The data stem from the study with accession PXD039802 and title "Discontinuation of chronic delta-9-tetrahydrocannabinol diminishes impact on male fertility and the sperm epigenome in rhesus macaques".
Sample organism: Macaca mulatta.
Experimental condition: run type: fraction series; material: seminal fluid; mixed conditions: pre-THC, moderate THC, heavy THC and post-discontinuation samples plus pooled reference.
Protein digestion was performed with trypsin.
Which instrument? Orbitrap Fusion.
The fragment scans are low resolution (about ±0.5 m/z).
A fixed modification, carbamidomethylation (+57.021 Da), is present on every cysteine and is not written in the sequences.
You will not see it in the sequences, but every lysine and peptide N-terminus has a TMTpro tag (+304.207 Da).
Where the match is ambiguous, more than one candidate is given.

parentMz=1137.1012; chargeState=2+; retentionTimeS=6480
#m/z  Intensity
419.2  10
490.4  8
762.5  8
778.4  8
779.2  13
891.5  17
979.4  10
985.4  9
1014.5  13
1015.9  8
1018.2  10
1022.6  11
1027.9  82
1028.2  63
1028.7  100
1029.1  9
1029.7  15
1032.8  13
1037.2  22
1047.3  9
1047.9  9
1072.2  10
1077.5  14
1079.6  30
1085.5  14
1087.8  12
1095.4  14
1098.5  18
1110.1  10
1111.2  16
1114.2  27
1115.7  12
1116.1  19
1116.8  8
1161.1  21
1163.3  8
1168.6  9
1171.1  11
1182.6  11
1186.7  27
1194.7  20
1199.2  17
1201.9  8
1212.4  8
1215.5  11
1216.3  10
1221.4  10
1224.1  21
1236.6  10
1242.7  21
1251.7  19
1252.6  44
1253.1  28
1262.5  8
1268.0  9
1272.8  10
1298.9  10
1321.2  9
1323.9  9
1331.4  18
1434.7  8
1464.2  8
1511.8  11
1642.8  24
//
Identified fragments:
| m/z | ion |
|---|---|
| 1079.6 | y11 or b7 |
| 1642.8 | y16 |
| 1194.7 | b8 |
| 1251.7 | b9 or y13 |
| 891.5 | y9 or b5-H2O |
| 1511.8 | y15 |
| 1022.6 | b6 or y10 |
| 419.2 | b1 |
| 762.5 | b4 |
| 490.4 | a2 |
Candidate peptides: {"NVIMFLGDGMGVSTVTATR": "good"}
Modified residues: only the fixed ones
Formula: C92[13C]7H166N24[15N]2O30S2
Calculated mass: 2272.1880 Da
Precursor error: -0.1 ppm
Bond coverage: 4 of 18
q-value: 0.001
Protein: Alkaline phosphatase (ALPL, A0A1D5R5B1)
Protein positions: 53-71
Precursor neutral mass: 2272.188 Da
Residues the ladder does not order: V2-I3, F5-D8, G9-R19